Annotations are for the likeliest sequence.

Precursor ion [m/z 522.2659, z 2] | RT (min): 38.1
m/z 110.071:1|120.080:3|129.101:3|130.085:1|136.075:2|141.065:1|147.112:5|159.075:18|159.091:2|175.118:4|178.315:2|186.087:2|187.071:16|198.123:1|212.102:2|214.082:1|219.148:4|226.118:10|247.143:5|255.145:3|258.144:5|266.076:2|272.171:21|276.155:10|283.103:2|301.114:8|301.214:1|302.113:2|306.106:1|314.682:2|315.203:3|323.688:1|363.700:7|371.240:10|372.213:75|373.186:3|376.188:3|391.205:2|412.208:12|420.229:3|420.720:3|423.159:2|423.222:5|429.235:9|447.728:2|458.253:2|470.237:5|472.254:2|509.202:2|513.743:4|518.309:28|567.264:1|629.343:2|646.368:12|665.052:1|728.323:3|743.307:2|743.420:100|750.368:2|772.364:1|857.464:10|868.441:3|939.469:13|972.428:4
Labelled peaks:
y1 +R	175.118
y2 +P	272.171
y3 +V	371.240
y4 +F	518.309
y5 +Q	646.368
y5++	323.688
y6 +P	743.420
y6++	372.213
y7 +N	857.464
y7++	429.235
b2 +DA	187.071
b3 +N	301.114
b7	772.364
y2-NH3	255.145
y5-NH3	629.343
y6-NH3++	363.700
y7-NH3++	420.720
b3-H2O	283.103
b5-NH3	509.202
a2	159.075
AN internal	186.087
PQ-CO internal	198.123
NP internal	212.102
FV-CO internal	219.148
PQ internal	226.118
FV internal	247.143
PQF internal	373.186
PQFV internal	472.254
F immonium	120.080
Leading candidate: DANPQFVPR (confidence 99%)
Modified residues: none | Calculated mass: 1042.5196 Da | Precursor mass error: -2.2 ppm | Matched intensity: 76% | Cleavages seen: 7 of 8 | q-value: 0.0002 | Measured neutral mass: 1042.517 Da | Cleavage: one end was not made by the enzyme | Order taken from the database: D1-A2

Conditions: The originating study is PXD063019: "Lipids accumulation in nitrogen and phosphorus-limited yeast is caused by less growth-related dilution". Species in the dataset: Yarrowia lipolytica and Rhodotorula toruloides. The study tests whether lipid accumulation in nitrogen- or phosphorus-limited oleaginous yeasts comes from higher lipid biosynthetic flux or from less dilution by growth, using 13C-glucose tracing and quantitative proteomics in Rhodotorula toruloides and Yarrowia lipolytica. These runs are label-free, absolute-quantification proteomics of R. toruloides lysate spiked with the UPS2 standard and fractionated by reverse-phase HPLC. Experimental condition: strain: IFO0880; material: cells; method: label-free data-dependent acquisition, Orbitrap Fusion Lumos. Peptides were produced with trypsin as the protease. Fragmentation by HCD.